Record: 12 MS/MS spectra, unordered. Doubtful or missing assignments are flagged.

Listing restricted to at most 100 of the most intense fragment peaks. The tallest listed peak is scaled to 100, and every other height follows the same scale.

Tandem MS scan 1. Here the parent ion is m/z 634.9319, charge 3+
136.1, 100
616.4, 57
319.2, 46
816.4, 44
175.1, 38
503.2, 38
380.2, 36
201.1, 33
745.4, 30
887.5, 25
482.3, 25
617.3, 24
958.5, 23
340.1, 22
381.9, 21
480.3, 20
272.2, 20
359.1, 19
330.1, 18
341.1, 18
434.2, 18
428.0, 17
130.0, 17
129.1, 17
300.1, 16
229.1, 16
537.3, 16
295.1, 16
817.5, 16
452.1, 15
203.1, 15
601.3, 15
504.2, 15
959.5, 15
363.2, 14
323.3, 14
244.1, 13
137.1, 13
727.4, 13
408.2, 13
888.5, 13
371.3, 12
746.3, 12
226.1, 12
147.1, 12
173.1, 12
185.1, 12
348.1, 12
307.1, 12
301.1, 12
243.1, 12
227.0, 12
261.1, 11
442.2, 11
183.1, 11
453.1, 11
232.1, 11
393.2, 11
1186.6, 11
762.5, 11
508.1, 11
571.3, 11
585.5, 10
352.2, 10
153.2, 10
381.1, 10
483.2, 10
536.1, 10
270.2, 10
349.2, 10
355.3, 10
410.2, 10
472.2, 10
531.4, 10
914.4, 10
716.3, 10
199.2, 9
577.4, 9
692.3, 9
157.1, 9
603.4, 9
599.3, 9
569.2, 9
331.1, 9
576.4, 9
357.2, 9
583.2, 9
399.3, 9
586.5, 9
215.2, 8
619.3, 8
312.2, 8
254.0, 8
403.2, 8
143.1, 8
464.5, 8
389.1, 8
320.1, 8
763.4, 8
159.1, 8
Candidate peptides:
1. DSSSLEPMAAAELS[+79.9663]DSGR (confidence 0.95)
Error: +1.3 ppm
Explained intensity: 28%
Bonds covered: 7 of 17
Protein match: (E3-independent) E2 ubiquitin-conjugating enzyme UBE2O (Ube2o, Q6ZPJ3)
Residues: 1162-1179
Organism: Mus musculus
Observed mass: 1901.774 Da
Peak identities: 616.4 y6-H3PO4, 319.2 y3, 816.4 y8-H3PO4, 175.1 y1 or a2, 503.2 y5-H3PO4, 745.4 y7-H3PO4, 617.3 y6-H3PO4+i, 434.2 y4, 817.5 y8-H3PO4+i, 203.1 b2, 601.3 y5 or b6-H2O, 504.2 y5-H3PO4+i, 746.3 y7-H3PO4+i, 185.1 b2-H2O, 232.1 y2, 472.2 b5-H2O, 914.4 y8, 716.3 b7, 583.2 y5-H2O, 619.3 b6

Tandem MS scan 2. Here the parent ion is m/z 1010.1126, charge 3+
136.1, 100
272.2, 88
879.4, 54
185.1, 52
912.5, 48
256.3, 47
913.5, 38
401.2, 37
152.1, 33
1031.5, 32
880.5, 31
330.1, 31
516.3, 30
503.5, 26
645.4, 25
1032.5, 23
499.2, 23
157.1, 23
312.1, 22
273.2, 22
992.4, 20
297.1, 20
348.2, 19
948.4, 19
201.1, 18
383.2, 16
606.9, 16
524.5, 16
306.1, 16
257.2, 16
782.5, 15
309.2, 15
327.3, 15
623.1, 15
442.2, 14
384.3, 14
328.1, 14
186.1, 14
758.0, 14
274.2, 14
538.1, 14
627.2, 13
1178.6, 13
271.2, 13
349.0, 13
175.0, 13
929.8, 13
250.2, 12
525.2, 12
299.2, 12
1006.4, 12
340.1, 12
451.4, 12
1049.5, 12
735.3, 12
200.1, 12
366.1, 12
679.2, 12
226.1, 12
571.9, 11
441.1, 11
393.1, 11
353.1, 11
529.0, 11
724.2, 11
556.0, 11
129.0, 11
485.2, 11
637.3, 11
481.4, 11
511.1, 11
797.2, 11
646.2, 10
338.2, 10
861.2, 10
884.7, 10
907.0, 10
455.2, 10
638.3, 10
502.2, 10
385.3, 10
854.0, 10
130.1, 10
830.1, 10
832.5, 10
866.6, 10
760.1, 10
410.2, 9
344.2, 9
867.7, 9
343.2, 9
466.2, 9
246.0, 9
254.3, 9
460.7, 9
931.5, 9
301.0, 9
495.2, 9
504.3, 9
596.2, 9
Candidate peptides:
1. LAAAQGQTSQGPTQDGGALETS[+79.9663]PHEDEPR (confidence 0.95)
Error: -1.6 ppm
Explained intensity: 27%
Bonds covered: 10 of 28
Protein match: Elongation factor-like GTPase 1 (Efl1, Q8C0D5)
Residues: 453-481
Organism: Mus musculus
Observed mass: 3027.316 Da
Peak identities: 272.2 y2, 879.4 y7, 185.1 b2, 256.3 b3, 401.2 y3, 880.5 y7+i, 516.3 y4, 645.4 y5, 157.1 a2 or y1-H2O, 782.5 y6, 327.3 b4, 1178.6 y10-H3PO4, 299.2 a4, 1049.5 y9-H3PO4, 646.2 y5+i, 455.2 b5

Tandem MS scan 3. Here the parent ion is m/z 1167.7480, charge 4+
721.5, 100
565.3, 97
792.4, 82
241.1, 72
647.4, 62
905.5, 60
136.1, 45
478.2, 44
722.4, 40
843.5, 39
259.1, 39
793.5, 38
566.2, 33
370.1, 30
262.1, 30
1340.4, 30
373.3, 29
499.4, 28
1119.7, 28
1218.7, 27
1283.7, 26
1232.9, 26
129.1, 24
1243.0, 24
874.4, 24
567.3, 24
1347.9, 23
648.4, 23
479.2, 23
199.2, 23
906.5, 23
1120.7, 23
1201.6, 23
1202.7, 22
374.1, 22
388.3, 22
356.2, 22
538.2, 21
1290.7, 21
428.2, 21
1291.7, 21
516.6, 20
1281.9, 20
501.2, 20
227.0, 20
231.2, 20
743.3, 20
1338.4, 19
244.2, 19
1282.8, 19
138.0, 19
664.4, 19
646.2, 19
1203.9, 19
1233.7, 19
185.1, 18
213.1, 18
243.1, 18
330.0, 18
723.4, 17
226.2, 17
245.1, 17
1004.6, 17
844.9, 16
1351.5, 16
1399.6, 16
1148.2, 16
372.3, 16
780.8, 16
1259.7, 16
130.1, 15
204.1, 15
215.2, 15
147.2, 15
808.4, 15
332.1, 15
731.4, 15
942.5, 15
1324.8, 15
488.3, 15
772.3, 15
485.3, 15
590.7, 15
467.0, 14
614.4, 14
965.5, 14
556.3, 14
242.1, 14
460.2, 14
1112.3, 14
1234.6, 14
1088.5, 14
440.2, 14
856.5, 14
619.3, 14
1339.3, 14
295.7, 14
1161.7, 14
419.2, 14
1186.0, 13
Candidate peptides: none found
Observed mass: 4666.963 Da

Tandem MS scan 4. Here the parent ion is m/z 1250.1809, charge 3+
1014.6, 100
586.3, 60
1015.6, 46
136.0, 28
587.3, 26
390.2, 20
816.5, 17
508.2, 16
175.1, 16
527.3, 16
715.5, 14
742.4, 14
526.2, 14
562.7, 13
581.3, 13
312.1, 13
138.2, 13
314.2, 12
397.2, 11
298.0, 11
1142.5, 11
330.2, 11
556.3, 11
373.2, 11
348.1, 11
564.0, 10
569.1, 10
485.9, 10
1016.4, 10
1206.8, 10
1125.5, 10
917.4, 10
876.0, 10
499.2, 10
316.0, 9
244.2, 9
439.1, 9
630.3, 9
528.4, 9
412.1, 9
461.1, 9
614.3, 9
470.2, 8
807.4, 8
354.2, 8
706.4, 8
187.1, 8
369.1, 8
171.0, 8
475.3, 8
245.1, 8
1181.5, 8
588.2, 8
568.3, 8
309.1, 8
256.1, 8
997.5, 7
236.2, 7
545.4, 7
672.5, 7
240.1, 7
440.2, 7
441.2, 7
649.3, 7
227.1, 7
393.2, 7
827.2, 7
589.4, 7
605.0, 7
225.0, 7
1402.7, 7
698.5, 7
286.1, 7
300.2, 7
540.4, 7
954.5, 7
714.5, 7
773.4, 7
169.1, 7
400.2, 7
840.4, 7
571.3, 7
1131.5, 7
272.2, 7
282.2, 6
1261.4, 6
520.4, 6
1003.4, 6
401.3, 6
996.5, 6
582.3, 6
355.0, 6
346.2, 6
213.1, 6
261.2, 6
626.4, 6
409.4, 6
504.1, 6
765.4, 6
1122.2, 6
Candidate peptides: no confident match
Observed mass: 3747.521 Da

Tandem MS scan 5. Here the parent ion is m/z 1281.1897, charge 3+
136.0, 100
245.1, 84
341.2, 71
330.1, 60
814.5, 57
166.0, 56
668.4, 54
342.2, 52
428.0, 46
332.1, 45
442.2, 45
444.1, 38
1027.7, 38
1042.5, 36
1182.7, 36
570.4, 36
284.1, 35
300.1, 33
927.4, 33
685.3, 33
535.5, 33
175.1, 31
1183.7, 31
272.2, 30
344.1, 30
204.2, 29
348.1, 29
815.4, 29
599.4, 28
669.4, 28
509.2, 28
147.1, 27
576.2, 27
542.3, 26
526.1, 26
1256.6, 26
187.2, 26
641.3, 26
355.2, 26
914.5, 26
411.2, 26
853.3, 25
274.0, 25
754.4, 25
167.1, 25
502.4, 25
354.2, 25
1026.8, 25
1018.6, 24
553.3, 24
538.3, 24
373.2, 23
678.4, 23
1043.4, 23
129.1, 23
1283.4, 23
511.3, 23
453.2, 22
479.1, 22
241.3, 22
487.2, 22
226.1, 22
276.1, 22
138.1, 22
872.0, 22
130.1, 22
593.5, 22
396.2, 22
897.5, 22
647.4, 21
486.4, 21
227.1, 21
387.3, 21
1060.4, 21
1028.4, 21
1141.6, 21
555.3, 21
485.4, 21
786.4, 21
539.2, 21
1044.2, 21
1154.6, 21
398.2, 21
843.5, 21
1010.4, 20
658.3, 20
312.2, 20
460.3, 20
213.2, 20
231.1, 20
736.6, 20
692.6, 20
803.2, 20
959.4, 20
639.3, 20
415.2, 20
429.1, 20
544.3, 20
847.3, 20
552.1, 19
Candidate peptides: unidentified
Observed mass: 3840.547 Da

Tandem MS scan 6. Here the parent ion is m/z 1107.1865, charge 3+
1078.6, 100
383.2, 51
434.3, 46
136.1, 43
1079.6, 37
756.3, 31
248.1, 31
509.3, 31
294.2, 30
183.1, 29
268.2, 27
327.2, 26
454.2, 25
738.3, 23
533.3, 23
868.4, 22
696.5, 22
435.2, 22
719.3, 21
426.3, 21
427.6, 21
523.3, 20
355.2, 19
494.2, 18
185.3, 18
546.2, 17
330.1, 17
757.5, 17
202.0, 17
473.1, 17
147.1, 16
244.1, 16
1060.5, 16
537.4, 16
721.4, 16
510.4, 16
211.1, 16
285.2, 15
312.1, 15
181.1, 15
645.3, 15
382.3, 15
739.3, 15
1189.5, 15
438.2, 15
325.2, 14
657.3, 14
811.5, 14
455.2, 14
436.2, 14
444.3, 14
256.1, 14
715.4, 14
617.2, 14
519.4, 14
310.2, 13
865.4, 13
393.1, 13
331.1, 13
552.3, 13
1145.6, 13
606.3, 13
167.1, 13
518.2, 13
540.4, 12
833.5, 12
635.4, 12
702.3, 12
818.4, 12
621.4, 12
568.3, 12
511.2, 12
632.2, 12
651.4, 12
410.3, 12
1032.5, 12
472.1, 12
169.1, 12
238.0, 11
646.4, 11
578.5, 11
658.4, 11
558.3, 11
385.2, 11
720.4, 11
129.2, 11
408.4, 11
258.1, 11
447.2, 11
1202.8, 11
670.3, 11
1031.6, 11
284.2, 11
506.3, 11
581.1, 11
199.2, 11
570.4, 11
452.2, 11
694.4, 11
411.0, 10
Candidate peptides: none found
Observed mass: 3318.538 Da

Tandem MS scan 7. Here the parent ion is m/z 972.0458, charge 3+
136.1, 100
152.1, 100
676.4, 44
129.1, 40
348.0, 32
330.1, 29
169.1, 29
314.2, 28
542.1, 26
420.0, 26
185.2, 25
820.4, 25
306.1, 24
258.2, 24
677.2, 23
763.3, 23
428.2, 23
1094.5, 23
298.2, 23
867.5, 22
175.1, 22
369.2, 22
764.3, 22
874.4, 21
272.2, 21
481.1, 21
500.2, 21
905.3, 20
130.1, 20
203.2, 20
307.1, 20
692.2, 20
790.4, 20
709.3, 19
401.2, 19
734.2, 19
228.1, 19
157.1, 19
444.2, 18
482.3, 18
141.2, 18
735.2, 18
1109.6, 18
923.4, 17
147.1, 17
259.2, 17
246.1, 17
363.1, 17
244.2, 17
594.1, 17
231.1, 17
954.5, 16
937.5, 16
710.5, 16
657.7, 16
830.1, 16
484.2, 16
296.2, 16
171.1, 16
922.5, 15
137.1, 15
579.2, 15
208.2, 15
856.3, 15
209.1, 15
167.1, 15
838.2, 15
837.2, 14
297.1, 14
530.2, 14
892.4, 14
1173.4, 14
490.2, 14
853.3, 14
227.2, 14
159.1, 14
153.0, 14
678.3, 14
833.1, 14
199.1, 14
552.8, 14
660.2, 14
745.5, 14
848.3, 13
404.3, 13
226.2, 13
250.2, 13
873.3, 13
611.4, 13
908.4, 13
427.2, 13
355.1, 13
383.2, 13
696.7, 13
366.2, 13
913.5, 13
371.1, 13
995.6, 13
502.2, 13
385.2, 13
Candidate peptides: no confident match
Observed mass: 2913.116 Da

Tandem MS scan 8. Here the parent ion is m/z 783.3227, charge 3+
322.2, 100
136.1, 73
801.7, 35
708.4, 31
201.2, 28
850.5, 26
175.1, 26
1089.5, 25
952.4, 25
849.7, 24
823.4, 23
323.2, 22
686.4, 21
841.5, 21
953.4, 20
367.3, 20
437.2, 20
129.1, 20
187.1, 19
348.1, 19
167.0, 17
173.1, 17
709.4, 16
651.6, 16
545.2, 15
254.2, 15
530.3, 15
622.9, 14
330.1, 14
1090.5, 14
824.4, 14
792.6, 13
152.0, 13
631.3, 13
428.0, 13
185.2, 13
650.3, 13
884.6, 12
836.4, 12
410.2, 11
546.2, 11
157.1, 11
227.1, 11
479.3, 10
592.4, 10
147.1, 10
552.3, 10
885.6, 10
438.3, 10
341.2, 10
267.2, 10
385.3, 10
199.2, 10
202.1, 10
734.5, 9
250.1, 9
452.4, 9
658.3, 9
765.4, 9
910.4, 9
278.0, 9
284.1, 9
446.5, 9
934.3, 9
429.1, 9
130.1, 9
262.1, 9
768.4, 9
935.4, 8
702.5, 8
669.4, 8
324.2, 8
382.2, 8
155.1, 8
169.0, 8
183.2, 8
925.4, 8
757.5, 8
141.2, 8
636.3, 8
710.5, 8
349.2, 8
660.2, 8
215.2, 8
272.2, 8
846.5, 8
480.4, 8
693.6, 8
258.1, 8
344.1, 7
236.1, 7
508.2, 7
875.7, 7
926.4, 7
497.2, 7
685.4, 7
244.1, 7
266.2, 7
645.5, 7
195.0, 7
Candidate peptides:
1. LSTTPS[+79.9663]PTNS[+79.9663]LHEDGVDDFR (confidence 0.35)
2. LSTT[+79.9663]PSPTNS[+79.9663]LHEDGVDDFR (confidence 0.20)
3. LSTT[+79.9663]PS[+79.9663]PTNSLHEDGVDDFR (confidence 0.15)
4. LSTTPS[+79.9663]PT[+79.9663]NSLHEDGVDDFR (confidence 0.10)
5. something unlisted (confidence 0.20)
The fragments leave the site open.
Observed mass: 2346.946 Da
Peak identities (first sequence): 322.2 y2, 708.4 y6, 201.2 b2, 175.1 y1, 1089.5 y9, 952.4 y8, 823.4 y7, 841.5 y14^2, 437.2 y3, 173.1 a2, 709.4 y6+i, 1090.5 y9+i, 824.4 y7+i, 157.1 y1-H2O, 552.3 y4, 385.3 b4-H2O, 183.2 b2-H2O, 636.3 y11-H3PO4^2, 693.6 y12-H3PO4^2, 685.4 y11^2

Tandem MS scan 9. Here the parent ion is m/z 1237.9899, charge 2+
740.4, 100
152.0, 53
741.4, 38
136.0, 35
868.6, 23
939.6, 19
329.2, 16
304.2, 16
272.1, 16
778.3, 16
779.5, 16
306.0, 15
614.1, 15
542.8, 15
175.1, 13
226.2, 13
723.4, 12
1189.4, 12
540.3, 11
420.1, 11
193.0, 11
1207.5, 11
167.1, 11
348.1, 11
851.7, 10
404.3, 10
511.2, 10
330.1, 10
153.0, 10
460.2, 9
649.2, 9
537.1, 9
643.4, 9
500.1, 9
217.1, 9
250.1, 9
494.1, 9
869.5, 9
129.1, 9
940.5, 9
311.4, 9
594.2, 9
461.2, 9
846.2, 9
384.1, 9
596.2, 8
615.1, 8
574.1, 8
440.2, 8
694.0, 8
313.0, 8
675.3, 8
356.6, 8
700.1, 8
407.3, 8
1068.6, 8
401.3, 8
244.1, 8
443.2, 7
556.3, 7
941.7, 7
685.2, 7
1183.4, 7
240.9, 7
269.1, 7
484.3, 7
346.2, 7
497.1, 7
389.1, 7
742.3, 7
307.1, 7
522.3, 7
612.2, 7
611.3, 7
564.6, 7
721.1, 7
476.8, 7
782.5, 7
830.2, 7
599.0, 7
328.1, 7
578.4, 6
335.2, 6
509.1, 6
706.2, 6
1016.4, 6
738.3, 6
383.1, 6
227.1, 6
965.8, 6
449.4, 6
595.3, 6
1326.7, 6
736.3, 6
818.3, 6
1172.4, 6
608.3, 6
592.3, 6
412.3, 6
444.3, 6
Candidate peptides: none found
Observed mass: 2473.965 Da

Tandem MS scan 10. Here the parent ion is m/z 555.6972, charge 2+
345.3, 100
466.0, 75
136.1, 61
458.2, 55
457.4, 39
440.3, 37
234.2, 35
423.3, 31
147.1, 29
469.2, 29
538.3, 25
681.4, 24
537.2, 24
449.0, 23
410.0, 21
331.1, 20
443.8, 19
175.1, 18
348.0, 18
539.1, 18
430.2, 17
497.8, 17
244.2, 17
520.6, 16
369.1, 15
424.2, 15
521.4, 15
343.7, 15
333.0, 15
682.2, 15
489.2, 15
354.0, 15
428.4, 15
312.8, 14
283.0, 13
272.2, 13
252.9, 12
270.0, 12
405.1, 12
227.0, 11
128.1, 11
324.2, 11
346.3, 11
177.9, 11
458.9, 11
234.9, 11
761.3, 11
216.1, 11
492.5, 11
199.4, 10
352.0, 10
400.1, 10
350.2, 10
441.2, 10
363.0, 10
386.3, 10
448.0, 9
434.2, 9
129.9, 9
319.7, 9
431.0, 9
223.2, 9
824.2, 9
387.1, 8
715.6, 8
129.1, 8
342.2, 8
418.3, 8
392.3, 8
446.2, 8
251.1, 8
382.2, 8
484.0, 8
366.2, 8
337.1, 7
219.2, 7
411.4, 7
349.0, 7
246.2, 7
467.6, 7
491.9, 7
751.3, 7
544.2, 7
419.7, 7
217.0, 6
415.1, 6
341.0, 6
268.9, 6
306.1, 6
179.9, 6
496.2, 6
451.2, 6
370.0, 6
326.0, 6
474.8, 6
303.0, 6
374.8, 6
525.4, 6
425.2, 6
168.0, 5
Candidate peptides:
1. SRSS[+79.9663]S[+79.9663]PDSK (confidence 0.40)
2. SRS[+79.9663]SS[+79.9663]PDSK (confidence 0.40)
3. S[+79.9663]RSSS[+79.9663]PDSK (confidence 0.10)
4. SRS[+79.9663]S[+79.9663]SPDSK (confidence 0.05)
The fragments leave the site open.
Protein match: Serine/arginine repetitive matrix protein 2 (Srrm2, Q8BTI8)
Residues: 942-950
Organism: Mus musculus
Observed mass: 1109.380 Da
Peak identities (first sequence): 234.2 y2, 147.1 y1, 244.2 b2, 216.1 a2 or y2-H2O, 400.1 b4-H3PO4, 446.2 y4

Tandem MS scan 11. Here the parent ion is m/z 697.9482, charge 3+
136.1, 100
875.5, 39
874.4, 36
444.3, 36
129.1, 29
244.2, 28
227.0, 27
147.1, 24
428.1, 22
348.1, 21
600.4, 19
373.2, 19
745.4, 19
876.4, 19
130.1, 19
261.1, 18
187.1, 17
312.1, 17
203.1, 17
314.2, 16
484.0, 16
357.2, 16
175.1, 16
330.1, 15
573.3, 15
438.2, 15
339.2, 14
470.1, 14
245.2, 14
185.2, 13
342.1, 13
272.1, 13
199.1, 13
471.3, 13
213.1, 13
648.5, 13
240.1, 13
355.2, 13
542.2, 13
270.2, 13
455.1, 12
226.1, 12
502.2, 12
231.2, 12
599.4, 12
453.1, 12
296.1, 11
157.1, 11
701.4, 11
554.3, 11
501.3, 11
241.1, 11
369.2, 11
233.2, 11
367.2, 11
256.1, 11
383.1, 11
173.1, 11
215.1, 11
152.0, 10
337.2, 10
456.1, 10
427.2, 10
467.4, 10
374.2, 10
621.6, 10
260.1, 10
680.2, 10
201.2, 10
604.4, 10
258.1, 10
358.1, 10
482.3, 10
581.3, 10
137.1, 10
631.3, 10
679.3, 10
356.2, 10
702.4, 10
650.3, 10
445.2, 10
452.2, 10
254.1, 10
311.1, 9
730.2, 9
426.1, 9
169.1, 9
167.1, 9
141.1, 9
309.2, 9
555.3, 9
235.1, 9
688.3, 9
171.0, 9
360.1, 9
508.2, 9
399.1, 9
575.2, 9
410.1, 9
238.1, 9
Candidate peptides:
1. ESSS[+79.9663]PESFGTEEGDEPSLK (confidence 0.55)
2. ES[+79.9663]SSPESFGTEEGDEPSLK (confidence 0.25)
3. ESS[+79.9663]SPESFGTEEGDEPSLK (confidence 0.15)
The fragments leave the site open.
Protein match: E3 ubiquitin-protein ligase MGRN1 (Mgrn1, Q9D074)
Residues: 467-485
Organism: Mus musculus
Observed mass: 2090.823 Da
Peak identities (first sequence): 874.4 y8, 444.3 y4, 129.1 y1-H2O, 147.1 y1, 745.4 y7, 573.3 y5, 453.1 b4-H2O, 260.1 y2, 581.3 y11^2, 445.2 y4+i, 688.3 y6

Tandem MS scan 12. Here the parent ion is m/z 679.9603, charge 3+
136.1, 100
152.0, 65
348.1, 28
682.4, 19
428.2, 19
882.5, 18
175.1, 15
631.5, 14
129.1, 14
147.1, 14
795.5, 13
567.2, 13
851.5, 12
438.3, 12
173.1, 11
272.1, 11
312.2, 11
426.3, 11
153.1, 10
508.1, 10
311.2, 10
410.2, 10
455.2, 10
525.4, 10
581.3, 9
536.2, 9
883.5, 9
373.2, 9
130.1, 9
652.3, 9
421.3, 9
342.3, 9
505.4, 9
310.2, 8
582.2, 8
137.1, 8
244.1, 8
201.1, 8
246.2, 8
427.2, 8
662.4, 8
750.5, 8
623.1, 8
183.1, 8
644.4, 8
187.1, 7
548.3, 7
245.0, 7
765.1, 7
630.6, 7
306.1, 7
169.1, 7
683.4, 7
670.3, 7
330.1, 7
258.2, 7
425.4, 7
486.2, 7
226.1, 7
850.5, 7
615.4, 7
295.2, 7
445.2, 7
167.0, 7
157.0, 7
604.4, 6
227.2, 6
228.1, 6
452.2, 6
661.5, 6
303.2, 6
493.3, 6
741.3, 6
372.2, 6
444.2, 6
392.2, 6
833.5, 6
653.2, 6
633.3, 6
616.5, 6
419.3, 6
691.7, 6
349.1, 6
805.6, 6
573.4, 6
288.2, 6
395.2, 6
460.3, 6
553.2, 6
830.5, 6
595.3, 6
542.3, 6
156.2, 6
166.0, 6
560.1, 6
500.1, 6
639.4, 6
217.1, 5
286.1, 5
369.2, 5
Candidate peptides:
1. TGS[+79.9663]NISGASSDVSLDEQYK (confidence 0.30)
2. T[+79.9663]GSNISGASSDVSLDEQYK (confidence 0.30)
3. TGSNISGAS[+79.9663]SDVSLDEQYK (confidence 0.15)
4. TGSNIS[+79.9663]GASSDVSLDEQYK (confidence 0.15)
The fragments leave the site open.
Protein match: Oxysterol-binding protein 1 (Osbp, Q3B7Z2)
Residues: 375-393
Organism: Mus musculus
Observed mass: 2036.859 Da
Peak identities (first sequence): 136.1 immonium Y, 682.4 y5, 428.2 b9^2, 882.5 y7, 129.1 y1-H2O, 147.1 y1, 795.5 y6, 567.2 y4, 438.3 y3, 455.2 b5-H3PO4, 536.2 b5-NH3, 883.5 y7+i, 421.3 y3-NH3, 310.2 y2, 683.4 y5+i, 553.2 b5, 542.3 b6-H3PO4

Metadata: The sample was sourced from Mus musculus. MS instrument: Orbitrap Fusion Lumos. The fragment scans are low resolution (about ±0.5 m/z).